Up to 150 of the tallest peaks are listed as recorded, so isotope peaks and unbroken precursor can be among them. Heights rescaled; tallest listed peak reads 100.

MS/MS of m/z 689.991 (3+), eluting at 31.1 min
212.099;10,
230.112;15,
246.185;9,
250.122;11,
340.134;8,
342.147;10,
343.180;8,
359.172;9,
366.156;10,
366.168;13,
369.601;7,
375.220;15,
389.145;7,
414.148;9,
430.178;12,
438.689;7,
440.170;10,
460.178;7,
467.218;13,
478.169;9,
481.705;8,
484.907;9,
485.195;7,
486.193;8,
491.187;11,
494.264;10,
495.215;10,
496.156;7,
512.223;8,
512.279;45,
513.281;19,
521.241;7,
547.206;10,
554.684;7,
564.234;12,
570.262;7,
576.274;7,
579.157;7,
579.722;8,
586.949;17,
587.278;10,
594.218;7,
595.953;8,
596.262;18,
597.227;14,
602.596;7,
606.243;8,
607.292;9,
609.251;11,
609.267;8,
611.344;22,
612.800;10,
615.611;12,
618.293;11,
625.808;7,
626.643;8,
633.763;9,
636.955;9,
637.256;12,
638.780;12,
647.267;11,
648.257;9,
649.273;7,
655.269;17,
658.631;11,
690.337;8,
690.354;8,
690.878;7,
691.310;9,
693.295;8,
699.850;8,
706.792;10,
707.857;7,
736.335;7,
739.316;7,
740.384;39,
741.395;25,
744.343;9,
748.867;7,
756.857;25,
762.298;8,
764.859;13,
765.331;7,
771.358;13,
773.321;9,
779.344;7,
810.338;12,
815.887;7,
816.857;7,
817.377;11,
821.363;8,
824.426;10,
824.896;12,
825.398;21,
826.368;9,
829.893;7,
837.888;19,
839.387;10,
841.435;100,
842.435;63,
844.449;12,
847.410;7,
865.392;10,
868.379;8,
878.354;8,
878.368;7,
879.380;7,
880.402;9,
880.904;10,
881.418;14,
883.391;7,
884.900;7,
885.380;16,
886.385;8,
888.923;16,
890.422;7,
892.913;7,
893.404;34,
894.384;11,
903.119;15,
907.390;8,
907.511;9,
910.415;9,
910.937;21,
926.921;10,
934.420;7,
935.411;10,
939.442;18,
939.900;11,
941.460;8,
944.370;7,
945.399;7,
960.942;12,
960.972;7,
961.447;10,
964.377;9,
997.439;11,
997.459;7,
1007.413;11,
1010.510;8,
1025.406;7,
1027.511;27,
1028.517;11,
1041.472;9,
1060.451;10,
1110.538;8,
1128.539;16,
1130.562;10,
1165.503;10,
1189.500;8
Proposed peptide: FTQYDK[Carbamyl]NTWTEVHEVK
ID confidence: moderate
Other possibilities: [Carbamyl]-FTQYDKNTWTEVHEVK (very weak)
The doubt is over which residue is modified.
Observed mass: 2066.951 Da
Ion assignments (first sequence): 841.435 is y7 | 842.435 is y7 isotope | 512.279 is y4 | 740.384 is y6 | 1027.511 is y8 | 611.344 is y5 | 837.888 is y13-NH3²⁺ | 513.281 is y4 isotope | 655.269 is b5 | 1128.539 is y9 | 375.220 is y3 | 467.218 is int TEVH | 764.859 is y12²⁺ | 637.256 is b5-H2O | 564.234 is int YDK[Carbamyl]N | 960.942 is y15²⁺ | 1028.517 is y8 isotope | 961.447 is y15²⁺ isotope | 494.264 is y4-H2O | 495.215 is int EVHE | 824.426 is y7-NH3 | 612.800 is y10-H2O²⁺ | 246.185 is y2 | 910.415 is y14²⁺ | 1041.472 is b8 | 359.172 is b3-H2O | 826.368 is b6 | 512.223 is b8-H2O²⁺ | 1110.538 is y9-H2O | 521.241 is b8²⁺

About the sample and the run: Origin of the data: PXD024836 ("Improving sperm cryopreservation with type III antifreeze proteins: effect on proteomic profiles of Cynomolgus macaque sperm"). Enzyme used for proteolysis: trypsin. Spectra from timsTOF Pro.